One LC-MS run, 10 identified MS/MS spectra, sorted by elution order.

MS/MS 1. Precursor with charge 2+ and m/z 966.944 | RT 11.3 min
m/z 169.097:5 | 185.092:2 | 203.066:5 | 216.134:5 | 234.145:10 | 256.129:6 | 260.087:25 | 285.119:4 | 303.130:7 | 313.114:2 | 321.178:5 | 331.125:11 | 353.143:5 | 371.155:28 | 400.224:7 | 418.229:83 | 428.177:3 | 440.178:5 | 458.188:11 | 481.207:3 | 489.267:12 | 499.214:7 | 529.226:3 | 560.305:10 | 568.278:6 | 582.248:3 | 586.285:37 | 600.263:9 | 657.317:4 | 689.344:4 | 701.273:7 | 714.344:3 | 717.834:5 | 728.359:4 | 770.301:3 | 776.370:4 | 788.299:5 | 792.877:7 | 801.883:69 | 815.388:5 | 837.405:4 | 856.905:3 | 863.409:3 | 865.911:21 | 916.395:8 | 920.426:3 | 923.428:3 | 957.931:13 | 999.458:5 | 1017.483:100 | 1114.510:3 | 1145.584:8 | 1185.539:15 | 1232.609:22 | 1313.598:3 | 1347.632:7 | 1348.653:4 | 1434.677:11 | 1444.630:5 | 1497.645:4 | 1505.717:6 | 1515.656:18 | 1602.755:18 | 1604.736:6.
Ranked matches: {"SDGAPASDSKPGSSEAAPSSK": "99%"}
Formula: C77H125N23O35 | Theoretical neutral mass: 1931.8708 Da | Share of listed intensity explained: 89% | Precursor neutral mass: 1931.873 Da
Labelled peaks: 234.15 y2, 321.18 y3, 418.23 y4, 489.27 y5, 560.31 y6, 689.34 y7, 776.37 y8, 863.41 y9, 920.43 y10, 1017.48 y11, 1145.58 y12, 1232.61 y13, 1347.63 y14, 1434.68 y15, 717.83 y15^2, 1505.72 y16, 1602.76 y17, 801.88 y17^2, 837.41 y18^2, 865.91 y19^2, 923.43 y20^2, 203.07 b2, 260.09 b3, 331.13 b4, 428.18 b5, 499.21 b6, 701.27 b8, 788.30 b9, 916.40 b10, 1444.63 b16, 1515.66 b17, 216.13 y2-18, 400.22 y4-18, 792.88 y17-18^2, 856.91 y19-18^2, 313.11 b4-18, 481.21 b6-18, 770.30 b9-18, 1497.65 b17-18, 303.13 a4, 957.93 precursor-18^2, 169.10 int AP, 185.09 int PS, 256.13 int PAS, 371.16 int PASD, 458.19 int PASDS, 529.23 int PGSSEA, 586.29 int PASDSK

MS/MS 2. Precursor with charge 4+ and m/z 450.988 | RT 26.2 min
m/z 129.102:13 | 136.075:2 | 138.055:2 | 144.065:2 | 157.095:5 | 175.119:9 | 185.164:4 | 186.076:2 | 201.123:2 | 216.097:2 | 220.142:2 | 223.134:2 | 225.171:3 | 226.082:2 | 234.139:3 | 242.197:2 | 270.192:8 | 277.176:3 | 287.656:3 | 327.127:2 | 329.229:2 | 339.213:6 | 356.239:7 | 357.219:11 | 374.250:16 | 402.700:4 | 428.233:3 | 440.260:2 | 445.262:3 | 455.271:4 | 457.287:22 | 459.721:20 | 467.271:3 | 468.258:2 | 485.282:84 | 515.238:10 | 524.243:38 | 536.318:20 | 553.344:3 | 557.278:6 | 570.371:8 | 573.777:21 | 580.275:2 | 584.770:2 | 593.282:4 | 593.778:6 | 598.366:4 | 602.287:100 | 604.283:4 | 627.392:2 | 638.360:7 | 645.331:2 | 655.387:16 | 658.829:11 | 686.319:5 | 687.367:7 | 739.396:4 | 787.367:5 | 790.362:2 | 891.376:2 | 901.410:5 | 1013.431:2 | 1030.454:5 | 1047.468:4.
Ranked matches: {"RLSQIGVENTEENRR": "99%"}
Formula: C72H125N27O27 | Theoretical neutral mass: 1799.9238 Da | Share of listed intensity explained: 82% | Precursor neutral mass: 1799.923 Da
Labelled peaks: 175.12 y1, 445.26 y3, 223.13 y3^2, 287.66 y4^2, 402.70 y6^2, 459.72 y7^2, 1047.47 y8, 524.24 y8^2, 573.78 y9^2, 602.29 y10^2, 658.83 y11^2, 270.19 b2, 357.22 b3, 485.28 b4, 598.37 b5, 655.39 b6, 428.23 y3-17, 557.28 y4-17, 686.32 y5-17, 787.37 y6-17, 901.41 y7-17, 1030.45 y8-17, 515.24 y8-18^2, 593.28 y10-18^2, 593.78 y10-17^2, 339.21 b3-18, 467.27 b4-18, 468.26 b4-17, 234.14 b4-18^2, 638.36 b6-17, 242.20 a2, 329.23 a3, 457.29 a4, 570.37 a5, 627.39 a6, 129.10 int GV-28, 157.10 int GV, 201.12 int LS, 216.10 int SQ

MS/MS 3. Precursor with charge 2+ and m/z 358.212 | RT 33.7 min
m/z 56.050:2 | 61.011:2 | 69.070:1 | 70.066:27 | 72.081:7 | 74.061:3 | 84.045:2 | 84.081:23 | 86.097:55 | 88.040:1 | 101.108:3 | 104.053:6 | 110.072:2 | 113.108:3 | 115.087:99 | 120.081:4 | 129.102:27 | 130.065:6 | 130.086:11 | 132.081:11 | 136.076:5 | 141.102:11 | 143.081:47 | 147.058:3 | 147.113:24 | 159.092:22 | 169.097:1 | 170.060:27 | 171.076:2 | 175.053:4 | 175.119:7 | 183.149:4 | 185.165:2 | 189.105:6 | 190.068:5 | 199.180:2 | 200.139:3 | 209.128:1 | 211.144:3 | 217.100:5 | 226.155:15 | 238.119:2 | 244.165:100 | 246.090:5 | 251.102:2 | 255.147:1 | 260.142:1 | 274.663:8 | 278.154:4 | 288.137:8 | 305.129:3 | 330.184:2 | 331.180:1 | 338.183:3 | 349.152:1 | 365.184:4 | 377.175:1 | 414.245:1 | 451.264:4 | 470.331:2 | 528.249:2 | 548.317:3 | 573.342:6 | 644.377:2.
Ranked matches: {"AACLLPK": "95%"}
Formula: C32H58N8O8S | Theoretical neutral mass: 714.4098 Da | Share of listed intensity explained: 73% | Precursor neutral mass: 714.409 Da
Labelled peaks: 147.11 y1, 244.17 y2, 470.33 y4, 573.34 y5, 644.38 y6, 143.08 b2, 246.09 b3, 129.10 y1-18, 130.09 y1-17, 226.16 y2-18, 115.09 a2, 147.06 int AC-28, 175.05 int AC, 183.15 int LP-28, 189.11 int CL-28, 211.14 int LP, 217.10 int CL, 288.14 int ACL, 330.18 int CLL, 70.07 imm(P), 84.08 imm(K-17), 86.10 imm(L/I), 101.11 imm(K)

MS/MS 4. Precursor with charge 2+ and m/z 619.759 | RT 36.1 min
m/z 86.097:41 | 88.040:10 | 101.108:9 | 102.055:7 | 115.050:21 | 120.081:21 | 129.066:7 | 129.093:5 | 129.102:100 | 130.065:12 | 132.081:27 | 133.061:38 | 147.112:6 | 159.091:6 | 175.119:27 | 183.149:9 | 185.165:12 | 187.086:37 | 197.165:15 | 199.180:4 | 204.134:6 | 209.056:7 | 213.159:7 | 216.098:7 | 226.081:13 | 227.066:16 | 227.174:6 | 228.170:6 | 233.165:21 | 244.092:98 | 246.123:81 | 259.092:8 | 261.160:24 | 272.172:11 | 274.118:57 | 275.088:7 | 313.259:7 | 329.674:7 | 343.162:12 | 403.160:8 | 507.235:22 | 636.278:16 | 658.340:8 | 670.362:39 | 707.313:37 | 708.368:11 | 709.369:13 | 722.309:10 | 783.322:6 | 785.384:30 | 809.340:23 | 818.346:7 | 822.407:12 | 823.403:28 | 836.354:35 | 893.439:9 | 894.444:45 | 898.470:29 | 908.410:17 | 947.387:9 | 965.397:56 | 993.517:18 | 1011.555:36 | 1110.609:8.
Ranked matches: {"SWEEAETQCR": "99%"}
Formula: C50H75N15O20S | Theoretical neutral mass: 1237.5034 Da | Share of listed intensity explained: 27% | Precursor neutral mass: 1237.503 Da
Labelled peaks: 175.12 y1, 507.24 y4, 636.28 y5, 707.31 y6, 836.35 y7, 965.40 y8, 274.12 b2, 403.16 b3, 818.35 y7-18, 947.39 y8-18, 246.12 a2, 102.06 imm(E), 159.09 imm(W)

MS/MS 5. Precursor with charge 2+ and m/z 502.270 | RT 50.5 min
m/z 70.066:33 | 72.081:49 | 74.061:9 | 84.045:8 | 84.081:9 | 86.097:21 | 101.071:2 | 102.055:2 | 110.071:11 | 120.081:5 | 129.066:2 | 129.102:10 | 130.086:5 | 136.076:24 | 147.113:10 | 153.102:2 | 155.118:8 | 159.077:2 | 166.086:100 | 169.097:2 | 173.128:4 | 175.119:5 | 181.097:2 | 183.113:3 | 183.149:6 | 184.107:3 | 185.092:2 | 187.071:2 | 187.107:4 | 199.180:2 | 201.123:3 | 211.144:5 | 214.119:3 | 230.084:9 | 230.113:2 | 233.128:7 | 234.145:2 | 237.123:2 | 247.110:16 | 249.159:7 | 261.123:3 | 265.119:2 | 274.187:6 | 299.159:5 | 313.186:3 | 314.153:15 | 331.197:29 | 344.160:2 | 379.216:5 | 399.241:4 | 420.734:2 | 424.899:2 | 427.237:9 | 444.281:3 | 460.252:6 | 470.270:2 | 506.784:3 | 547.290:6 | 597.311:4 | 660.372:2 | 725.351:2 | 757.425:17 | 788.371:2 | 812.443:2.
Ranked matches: {"VM(ox)PICLPSK": "99%"}
Formula: C44H78N10O12S2 | Theoretical neutral mass: 1002.5242 Da | Share of listed intensity explained: 46% | Precursor neutral mass: 1002.525 Da
Labelled peaks: 147.11 y1, 234.15 y2, 331.20 y3, 444.28 y4, 547.29 y5, 660.37 y6, 757.43 y7, 379.22 y7^2, 247.11 b2, 344.16 b3, 129.10 y1-18, 130.09 y1-17, 313.19 y3-18, 183.11 b2-64, 470.27 precursor-64^2, 314.15 int PIC, 427.24 int PICL, 70.07 imm(P), 72.08 imm(V), 84.08 imm(K-17), 86.10 imm(L/I)

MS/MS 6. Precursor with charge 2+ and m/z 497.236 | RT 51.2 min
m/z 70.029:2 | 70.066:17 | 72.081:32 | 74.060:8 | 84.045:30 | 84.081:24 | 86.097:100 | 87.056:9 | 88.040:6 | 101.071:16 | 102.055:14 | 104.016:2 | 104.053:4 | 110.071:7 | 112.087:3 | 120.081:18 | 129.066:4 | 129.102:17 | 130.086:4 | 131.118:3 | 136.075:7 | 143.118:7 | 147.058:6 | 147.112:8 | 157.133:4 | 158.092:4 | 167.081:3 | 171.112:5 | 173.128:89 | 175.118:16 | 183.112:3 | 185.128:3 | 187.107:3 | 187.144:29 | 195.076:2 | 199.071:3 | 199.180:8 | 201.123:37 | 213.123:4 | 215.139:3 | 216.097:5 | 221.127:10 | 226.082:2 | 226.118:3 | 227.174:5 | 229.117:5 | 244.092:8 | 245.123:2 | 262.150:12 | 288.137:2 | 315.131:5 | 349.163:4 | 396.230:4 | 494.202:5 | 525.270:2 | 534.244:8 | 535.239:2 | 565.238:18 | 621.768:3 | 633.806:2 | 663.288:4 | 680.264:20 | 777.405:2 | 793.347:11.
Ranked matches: {"SLLDACESR": "99%"}
Formula: C39H68N12O16S | Theoretical neutral mass: 992.4597 Da | Share of listed intensity explained: 54% | Precursor neutral mass: 992.457 Da
Labelled peaks: 175.12 y1, 262.15 y2, 494.20 y4, 565.24 y5, 680.26 y6, 793.35 y7, 201.12 b2, 158.09 y1-17, 245.12 y2-17, 183.11 b2-18, 173.13 a2, 199.18 int LL-28, 227.17 int LL, 229.12 int LD, 84.05 imm(E-18), 86.10 imm(L/I), 88.04 imm(D), 102.06 imm(E), 112.09 imm(R-17)

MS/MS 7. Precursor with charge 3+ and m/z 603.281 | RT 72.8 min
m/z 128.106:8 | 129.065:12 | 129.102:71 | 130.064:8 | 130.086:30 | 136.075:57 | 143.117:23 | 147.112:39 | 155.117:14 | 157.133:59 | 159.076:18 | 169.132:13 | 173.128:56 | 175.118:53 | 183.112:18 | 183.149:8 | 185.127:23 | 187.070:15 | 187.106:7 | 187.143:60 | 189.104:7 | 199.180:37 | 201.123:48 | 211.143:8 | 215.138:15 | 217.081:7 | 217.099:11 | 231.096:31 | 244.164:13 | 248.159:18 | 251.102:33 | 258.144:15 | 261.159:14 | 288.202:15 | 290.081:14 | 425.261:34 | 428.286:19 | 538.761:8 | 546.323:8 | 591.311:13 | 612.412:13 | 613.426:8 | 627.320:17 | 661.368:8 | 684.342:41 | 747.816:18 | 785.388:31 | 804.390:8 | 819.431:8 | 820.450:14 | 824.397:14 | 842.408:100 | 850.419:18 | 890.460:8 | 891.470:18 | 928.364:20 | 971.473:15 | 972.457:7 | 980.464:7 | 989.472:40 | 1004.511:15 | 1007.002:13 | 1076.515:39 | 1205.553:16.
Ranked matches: {"LSLCGEESFGTGSDHIR": "99%"}
Formula: C75H118N22O28S | Theoretical neutral mass: 1806.8207 Da | Share of listed intensity explained: 40% | Precursor neutral mass: 1806.821 Da
Labelled peaks: 175.12 y1, 288.20 y2, 425.26 y3, 627.32 y5, 684.34 y6, 785.39 y7, 842.41 y8, 989.47 y9, 1076.52 y10, 538.76 y10^2, 1205.55 y11, 747.82 y14^2, 201.12 b2, 824.40 y8-18, 971.47 y9-18, 972.46 y9-17, 183.11 b2-18, 173.13 a2, 290.08 int CGE

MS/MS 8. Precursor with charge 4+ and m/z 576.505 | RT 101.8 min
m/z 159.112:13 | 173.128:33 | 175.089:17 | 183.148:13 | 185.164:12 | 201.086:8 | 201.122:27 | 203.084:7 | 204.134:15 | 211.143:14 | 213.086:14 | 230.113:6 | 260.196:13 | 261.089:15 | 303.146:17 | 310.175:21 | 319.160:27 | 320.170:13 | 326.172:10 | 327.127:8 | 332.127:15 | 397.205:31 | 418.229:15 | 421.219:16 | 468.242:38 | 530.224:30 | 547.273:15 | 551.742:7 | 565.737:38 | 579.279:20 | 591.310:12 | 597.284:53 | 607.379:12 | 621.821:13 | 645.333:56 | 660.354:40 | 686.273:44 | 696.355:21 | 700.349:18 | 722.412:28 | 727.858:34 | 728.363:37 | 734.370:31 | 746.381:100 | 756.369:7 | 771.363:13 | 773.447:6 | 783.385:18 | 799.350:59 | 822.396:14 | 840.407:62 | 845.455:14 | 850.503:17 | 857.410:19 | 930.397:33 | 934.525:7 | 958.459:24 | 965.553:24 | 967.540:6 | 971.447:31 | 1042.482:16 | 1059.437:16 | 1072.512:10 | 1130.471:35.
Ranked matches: {"ASSHSTDLMEAMAMGSVEASYK": "99%"}
Formula: C94H151N25O36S3 | Theoretical neutral mass: 2301.9916 Da | Share of listed intensity explained: 42% | Precursor neutral mass: 2301.991 Da
Labelled peaks: 310.18 y2, 397.21 y3, 468.24 y4, 597.28 y5, 696.36 y6, 783.39 y7, 840.41 y8, 971.45 y9, 1042.48 y10, 686.27 b7, 799.35 b8, 930.40 b9, 1059.44 b10, 530.22 b10^2, 1130.47 b11, 565.74 b11^2, 579.28 y5-18, 822.40 y8-18, 771.36 a8, 332.13 int MEA

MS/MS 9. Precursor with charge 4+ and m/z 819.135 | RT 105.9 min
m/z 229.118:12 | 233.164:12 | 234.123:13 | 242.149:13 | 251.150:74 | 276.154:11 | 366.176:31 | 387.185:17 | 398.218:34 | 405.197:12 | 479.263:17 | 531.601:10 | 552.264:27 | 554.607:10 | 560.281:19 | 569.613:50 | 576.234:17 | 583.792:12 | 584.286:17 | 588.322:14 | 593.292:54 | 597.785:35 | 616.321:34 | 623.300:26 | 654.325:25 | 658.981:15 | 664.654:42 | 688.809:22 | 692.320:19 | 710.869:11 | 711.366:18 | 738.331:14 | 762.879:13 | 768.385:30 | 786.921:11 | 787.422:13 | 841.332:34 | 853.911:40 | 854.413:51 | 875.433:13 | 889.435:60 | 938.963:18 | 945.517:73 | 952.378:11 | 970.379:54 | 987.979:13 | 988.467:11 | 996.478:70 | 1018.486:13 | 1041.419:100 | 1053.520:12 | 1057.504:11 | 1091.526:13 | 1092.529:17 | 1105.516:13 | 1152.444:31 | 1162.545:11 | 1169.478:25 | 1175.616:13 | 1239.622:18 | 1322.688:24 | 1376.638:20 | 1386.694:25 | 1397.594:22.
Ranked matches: {"HIDIHPENTHILDGNAVDLQAECDAFEEK": "99%"}
Formula: C140H213N39O50S | Theoretical neutral mass: 3272.5044 Da | Share of listed intensity explained: 70% | Precursor neutral mass: 3272.511 Da
Labelled peaks: 276.15 y2, 405.20 y3, 552.26 y4, 623.30 y5, 738.33 y6, 841.33 y7, 970.38 y8, 1041.42 y9, 1169.48 y10, 1397.59 y12, 251.15 b2, 366.18 b3, 479.26 b4, 616.32 b5, 1057.50 b9, 597.79 b10^2, 654.33 b11^2, 710.87 b12^2, 768.39 b13^2, 531.60 b14^3, 853.91 b15^2, 569.61 b15^3, 889.44 b16^2, 593.29 b16^3, 938.96 b17^2, 996.48 b18^2, 664.65 b18^3, 387.19 y3-18, 952.38 y8-18, 1152.44 y10-17, 576.23 y10-18^2, 987.98 b18-17^2, 588.32 a5, 229.12 int ID, 242.15 int LQ, 711.37 b12^2 M+1, 854.41 b15^2 M+1

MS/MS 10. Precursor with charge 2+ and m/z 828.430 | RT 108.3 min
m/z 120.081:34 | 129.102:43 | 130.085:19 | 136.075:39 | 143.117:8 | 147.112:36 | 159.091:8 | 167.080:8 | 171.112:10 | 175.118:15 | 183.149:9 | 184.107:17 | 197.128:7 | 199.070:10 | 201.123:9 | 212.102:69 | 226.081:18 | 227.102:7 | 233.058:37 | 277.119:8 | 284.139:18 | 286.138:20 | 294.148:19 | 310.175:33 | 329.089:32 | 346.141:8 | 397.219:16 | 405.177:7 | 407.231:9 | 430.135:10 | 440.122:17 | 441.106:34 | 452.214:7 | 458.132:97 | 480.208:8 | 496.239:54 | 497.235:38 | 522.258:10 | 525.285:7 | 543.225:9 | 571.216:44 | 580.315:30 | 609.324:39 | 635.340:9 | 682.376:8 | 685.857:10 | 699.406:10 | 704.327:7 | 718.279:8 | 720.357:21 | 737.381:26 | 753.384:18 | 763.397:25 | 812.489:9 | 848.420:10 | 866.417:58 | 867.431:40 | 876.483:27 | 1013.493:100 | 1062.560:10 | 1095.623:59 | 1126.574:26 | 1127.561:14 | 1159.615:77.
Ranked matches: {"IGDPNPWLQIDLM(ox)K": "99%"}
Formula: C75H118N18O22S | Theoretical neutral mass: 1654.8389 Da | Share of listed intensity explained: 33% | Precursor neutral mass: 1654.845 Da
Labelled peaks: 147.11 y1, 294.15 y2, 407.23 y3, 522.26 y4, 635.34 y5, 763.40 y6, 876.48 y7, 1062.56 y8, 1159.62 y9, 580.32 y9^2, 685.86 y11^2, 171.11 b2, 286.14 b3, 497.24 b5, 129.10 y1-18, 130.09 y1-17, 277.12 y2-17, 699.41 y6-64, 812.49 y7-64, 1095.62 y9-64, 480.21 b5-17, 143.12 a2, 397.22 int PWL, 159.09 imm(W)

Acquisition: This sample is of Homo sapiens origin. Pathological Tau was isolated from post-mortem brain tissue of people with different tauopathies to find disease-specific molecular features. This subset compares progressive supranuclear palsy, corticobasal degeneration and Pick's disease in one brain region (Brodmann area 39). Conditions of this sample: material: brain tissue, Brodmann area 39; extract: sarkosyl-insoluble fraction; clinical group: progressive supranuclear palsy. Protein cleavage by trypsin. Spectra were recorded on Q Exactive HF using HCD fragmentation.